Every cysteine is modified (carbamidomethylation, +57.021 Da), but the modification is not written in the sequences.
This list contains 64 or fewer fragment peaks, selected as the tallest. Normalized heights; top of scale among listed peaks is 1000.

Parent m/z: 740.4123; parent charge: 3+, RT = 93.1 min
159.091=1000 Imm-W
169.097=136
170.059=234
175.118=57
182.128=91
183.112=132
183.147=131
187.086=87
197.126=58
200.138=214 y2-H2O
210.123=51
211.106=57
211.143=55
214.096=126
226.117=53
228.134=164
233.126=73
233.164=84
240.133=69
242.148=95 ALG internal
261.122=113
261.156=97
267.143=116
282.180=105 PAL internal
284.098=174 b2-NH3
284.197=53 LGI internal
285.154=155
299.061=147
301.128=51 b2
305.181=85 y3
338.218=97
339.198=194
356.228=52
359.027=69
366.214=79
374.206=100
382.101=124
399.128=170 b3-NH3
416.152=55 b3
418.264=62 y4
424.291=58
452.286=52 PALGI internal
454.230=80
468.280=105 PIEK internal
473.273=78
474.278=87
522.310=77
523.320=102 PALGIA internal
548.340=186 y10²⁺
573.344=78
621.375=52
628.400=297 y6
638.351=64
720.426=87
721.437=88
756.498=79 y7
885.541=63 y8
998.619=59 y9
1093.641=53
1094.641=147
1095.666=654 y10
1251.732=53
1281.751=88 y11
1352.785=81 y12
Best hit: WNDPALGIAWPIEKPILSAK
Match confidence: confident, 99%
PTMs: none
Formula: C106H163N25O27
Cleavages seen: 11 of 19
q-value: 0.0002
Source protein: dTDP-4-dehydrorhamnose 3,5-epimerase (rmlC, A0A0K2GIC6)
Position in protein: 146-165
Taxon: Nitrospira moscoviensis
Observed mass: 2218.215 Da

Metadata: The sample was obtained from Nitrospira moscoviensis. Recorded for this sample: run type: fraction series; strain: M-1; genome: NZ_CP011801.1; material: cells; medium: NOB mineral salts medium with nitrite; setting: membrane bioreactor, steady state; extract: soluble protein fraction, high pH reversed-phase fractionated; fraction: high pH fraction 7. Digested with trypsin. Instrument: Q Exactive.